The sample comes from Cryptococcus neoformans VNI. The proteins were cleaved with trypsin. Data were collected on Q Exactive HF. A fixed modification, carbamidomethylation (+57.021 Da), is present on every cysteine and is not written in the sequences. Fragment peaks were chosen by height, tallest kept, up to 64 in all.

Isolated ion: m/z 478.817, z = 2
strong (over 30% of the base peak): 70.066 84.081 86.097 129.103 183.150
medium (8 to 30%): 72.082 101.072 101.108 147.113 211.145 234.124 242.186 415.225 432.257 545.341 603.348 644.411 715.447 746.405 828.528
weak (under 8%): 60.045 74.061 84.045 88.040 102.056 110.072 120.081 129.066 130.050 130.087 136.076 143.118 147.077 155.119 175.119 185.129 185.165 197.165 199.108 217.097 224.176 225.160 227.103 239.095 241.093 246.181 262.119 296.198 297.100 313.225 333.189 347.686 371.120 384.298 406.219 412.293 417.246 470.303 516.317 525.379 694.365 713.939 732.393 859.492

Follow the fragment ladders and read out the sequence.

Since the precursor at m/z 478.817 has charge 2+, its neutral mass is 955.619 Da.

Reading the y ions from the C-terminus, with water plus a proton (19.018) as the start:
y1 175.119: +156.101 = R
y3 333.189: +158.070 = a mass that would fit A + S, or G + T
y4 432.257: +99.068 = V
y5 545.341: +113.084 = L/I
y6 644.411: +99.070 = V
y7 715.447: +71.036 = A
y8 828.528: +113.081 = L/I
Going from the last y ion to the whole peptide (MH+): 128.10 = K

b series, read from the N-terminus, beginning at a proton (1.007):
b2 242.186: +241.179 = a mass that would fit K + L/I
b3 313.225: +71.039 = A
b4 412.293: +99.068 = V
b5 525.379: +113.086 = L/I

Together the steps give KLAVLV(158.070 Da)R, with each open stretch written as its mass. Mass does not tell L from I, so L stands for either.

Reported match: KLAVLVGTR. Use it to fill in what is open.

158.070 = GT (calculated 158.069)
Peptide mass: 955.618 Da (calculated).

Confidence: 99%
Annotated peaks: 72.082 [immonium V], 74.061 [immonium T], 84.081 [immonium K-17], 86.097 [immonium L/I], 101.108 [a1], 175.119 [y1], 224.176 [b2-18], 225.160 [b2-17], 242.186 [b2], 296.198 [b3-17], 313.225 [b3], 333.189 [y3], 384.298 [a4], 412.293 [b4], 432.257 [y4], 470.303 [parent-17^2+], 525.379 [b5], 545.341 [y5], 644.411 [y6], 715.447 [y7], 828.528 [y8]